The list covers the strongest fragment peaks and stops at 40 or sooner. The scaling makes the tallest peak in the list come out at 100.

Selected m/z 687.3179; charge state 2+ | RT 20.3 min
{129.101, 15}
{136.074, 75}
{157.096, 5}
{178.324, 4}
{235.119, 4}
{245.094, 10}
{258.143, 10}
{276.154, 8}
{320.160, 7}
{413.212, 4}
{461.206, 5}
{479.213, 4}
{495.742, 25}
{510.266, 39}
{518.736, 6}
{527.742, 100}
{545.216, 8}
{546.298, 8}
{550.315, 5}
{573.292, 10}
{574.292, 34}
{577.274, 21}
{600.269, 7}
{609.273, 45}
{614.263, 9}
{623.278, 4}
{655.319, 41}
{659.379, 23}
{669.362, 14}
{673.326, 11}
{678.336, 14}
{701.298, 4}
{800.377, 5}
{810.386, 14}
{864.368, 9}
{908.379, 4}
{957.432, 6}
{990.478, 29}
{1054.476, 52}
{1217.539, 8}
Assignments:
276.154	y2 +EK
413.212	y3 +H
510.266	y4 +P
673.326	y5 +Y
810.386	y6 +H
957.432	y7 +M(ox)
479.213	y7++
1054.476	y8 +P
527.742	y8++
1217.539	y9 +Y
609.273	y9++
157.096	b2 +GV
320.160	b3 +Y
701.298	b6 +PM(ox)H
864.368	b7 +Y
614.263	b10++ +PHE
258.143	y2-H2O
655.319	y5-H2O
990.478	y8-CH4SO
495.742	y8-CH4SO++
518.736	y8-H2O++
577.274	y9-CH4SO++
600.269	y9-H2O++
129.101	a2
235.119	int. PH
245.094	int. PM(ox)
545.216	int. YPM(ox)H
136.074	imm Y
Ranking:
  GVYPM(ox)HYPHEK	0.99
Modifications: oxidation on M5; Elemental formula: C63H88N16O17S; Calculated mass: 1372.6234 Da; Mass error: -1.6 ppm; Share of listed intensity explained: 82%; Precursor neutral mass: 1372.621 Da; Stretches of unproven order: G1-V2

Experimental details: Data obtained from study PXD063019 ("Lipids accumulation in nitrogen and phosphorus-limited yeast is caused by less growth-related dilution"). The study's record names Yarrowia lipolytica and Rhodotorula toruloides. Conditions of this sample: strain: IFO0880; material: cells; method: label-free data-dependent acquisition, Orbitrap Fusion Lumos. The peptides result from digestion with trypsin. Precursor fragmentation: HCD.